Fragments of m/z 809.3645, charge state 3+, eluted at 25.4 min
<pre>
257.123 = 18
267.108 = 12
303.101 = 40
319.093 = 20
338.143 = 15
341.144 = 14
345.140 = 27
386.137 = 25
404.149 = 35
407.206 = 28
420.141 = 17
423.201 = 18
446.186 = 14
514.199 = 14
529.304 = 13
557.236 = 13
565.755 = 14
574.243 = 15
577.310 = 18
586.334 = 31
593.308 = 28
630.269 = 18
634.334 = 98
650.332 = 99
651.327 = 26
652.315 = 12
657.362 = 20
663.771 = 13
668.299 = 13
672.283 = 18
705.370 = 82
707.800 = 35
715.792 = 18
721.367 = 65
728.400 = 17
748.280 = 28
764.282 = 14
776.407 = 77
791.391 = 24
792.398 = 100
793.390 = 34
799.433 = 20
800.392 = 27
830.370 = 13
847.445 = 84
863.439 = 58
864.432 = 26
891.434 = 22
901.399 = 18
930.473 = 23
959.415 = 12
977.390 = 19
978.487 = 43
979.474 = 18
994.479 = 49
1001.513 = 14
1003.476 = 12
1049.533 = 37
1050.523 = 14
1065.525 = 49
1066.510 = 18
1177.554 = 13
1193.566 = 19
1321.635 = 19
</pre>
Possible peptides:
1. [Acetyl]-METQDTQTQQQAM[Oxidation]AAAGGITMR	about even
2. [Acetyl]-METQDTQTQQQAMAAAGGITM[Oxidation]R	about even
Source protein: Small ribosomal subunit protein uS2 (rpsB, A0A7Y4IPI6)
Location: 1-22
Protein's organism: Myxococcus xanthus
Measured neutral mass: 2425.072 Da
Fragment annotation (top candidate):
257.123	int AAGG
303.101	b2
345.140	int TQD
386.137	b3-H2O
404.149	b3
407.206	y3
446.186	int TQDT
514.199	b4-H2O
577.310	y5
634.334	y6
652.315	y13-H2O++
705.370	y7
748.280	b6
776.407	y8
847.445	y9
977.390	b8
994.479	y10
1001.513	y11-CH4SO
1065.525	y11
1193.566	y12
1321.635	y13

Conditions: The material is from Myxococcus xanthus DK 1622. Sample conditions: strain: DK1622 background; material: cells. Proteolysis: trypsin. Mass spectrometer Orbitrap Exploris 480, fragmentation HCD.